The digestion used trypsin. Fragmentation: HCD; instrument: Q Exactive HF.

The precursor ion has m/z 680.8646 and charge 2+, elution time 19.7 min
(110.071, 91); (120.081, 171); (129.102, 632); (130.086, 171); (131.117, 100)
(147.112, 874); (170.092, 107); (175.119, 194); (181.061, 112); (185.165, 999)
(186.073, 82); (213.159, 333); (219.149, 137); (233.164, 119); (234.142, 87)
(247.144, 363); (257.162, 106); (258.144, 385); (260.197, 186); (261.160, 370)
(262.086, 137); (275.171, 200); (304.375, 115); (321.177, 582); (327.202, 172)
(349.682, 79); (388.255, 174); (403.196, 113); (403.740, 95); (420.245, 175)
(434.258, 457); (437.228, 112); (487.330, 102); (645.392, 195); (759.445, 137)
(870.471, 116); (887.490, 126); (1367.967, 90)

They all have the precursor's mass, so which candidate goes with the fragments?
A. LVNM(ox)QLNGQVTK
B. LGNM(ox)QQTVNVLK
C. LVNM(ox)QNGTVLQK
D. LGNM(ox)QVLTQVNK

C - LVNM(ox)QNGTVLQK.

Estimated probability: 99%
Peak identities:
mz,ion
129.102,y1-H2O
130.086,y1-NH3
147.112,y1
185.165,a2
213.159,b2
257.162,y2-H2O
258.144,y2-NH3
262.086,NM(ox) internal
275.171,y2
327.202,b3
388.255,y3
645.392,y6
870.471,y8-NH3
887.490,y8